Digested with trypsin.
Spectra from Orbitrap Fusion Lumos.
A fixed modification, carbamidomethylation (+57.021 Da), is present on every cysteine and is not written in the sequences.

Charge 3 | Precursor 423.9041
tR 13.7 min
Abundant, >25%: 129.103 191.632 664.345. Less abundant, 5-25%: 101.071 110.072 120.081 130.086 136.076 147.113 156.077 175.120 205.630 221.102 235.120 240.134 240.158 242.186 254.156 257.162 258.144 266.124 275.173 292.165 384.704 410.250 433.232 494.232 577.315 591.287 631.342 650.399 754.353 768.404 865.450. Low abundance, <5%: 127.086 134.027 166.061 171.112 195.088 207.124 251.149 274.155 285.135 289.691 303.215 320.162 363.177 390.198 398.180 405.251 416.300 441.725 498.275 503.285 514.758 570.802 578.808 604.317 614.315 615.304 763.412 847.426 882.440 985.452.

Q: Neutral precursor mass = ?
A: From (m/z − 1.00728) × 3 we get 1268.690 Da.

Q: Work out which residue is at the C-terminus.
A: K, lysine.

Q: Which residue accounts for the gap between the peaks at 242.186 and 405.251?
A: Between the peaks lies a gap of 163.065, matching tyrosine (Y), for which the residue mass is 163.063.

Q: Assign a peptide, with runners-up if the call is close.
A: IKYPHQLDQK
Probability correct: 0.99

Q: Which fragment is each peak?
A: 101.071 (imm(Q)); 110.072 (imm(H)); 129.103 (y1-H2O+); 130.086 (y1-NH3+); 136.076 (imm(Y)); 147.113 (y1+); 242.186 (b2+); 257.162 (y2-H2O+); 258.144 (y2-NH3+); 275.173 (y2+); 363.177 (PHQ internal); 384.704 (y6++); 390.198 (y3+); 398.180 (YPH internal); 405.251 (b3+); 433.232 (y7++); 498.275 (b8++); 503.285 (y4+); 514.758 (y8++); 578.808 (y9++); 591.287 (PHQLD internal); 614.315 (y5-NH3+); 631.342 (y5+); 768.404 (y6+); 865.450 (y7+)

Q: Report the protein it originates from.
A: Tubulin-specific chaperone E (TBCE, Q15813), residues 450 to 459.

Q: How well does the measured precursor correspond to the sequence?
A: The calculated value is m/z 423.9032, and the resulting error is +2.2 ppm.

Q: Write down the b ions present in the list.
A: b2, b3 and b8.

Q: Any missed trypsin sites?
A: 1 found, after K2.